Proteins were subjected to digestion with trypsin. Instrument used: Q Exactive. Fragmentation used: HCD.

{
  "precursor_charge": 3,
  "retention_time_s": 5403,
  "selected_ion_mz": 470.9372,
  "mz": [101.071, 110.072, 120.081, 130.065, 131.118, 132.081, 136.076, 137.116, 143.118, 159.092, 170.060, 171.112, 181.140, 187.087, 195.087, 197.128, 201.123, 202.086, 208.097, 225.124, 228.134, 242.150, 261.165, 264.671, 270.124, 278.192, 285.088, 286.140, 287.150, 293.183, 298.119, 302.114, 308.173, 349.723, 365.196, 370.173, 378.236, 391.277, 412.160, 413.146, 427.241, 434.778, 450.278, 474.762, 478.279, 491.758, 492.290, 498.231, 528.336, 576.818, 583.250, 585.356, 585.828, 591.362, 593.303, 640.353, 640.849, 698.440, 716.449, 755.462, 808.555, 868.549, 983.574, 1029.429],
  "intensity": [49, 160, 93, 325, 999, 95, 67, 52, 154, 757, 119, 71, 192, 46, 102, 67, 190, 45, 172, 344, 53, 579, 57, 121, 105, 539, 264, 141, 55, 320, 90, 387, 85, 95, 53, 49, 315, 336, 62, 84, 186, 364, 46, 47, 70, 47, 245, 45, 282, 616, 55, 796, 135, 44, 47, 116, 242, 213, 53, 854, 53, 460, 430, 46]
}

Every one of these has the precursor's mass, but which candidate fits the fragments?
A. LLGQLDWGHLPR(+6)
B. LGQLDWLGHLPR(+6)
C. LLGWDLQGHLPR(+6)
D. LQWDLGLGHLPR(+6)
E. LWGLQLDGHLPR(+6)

Answer: D
Per candidate, the matched b and y ions number 7 for A, 10 for B, 7 for C, 16 for D and 7 for E.

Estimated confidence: high
Fragment annotation: 181.14 = y1 | 278.19 = y2 | 391.28 = y3 | 528.34 = y4 | 264.67 = y4 2+ | 585.36 = y5 | 293.18 = y5 2+ | 698.44 = y6 | 349.72 = y6 2+ | 755.46 = y7 | 378.24 = y7 2+ | 868.55 = y8 | 434.78 = y8 2+ | 983.57 = y9 | 492.29 = y9 2+ | 242.15 = b2 | 261.17 = y2-NH3 | 576.82 = y10-NH3 2+ | 640.35 = y11-H2O 2+ | 640.85 = y11-NH3 2+ | 225.12 = b2-NH3 | 143.12 = internal LG-CO | 171.11 = internal LG | 195.09 = internal GH | 228.13 = internal GLG | 286.14 = internal DLG | 302.11 = internal WD | 308.17 = internal LGH | 365.20 = internal GLGH | 101.07 = imm(Q) | 110.07 = imm(H) | 159.09 = imm(W)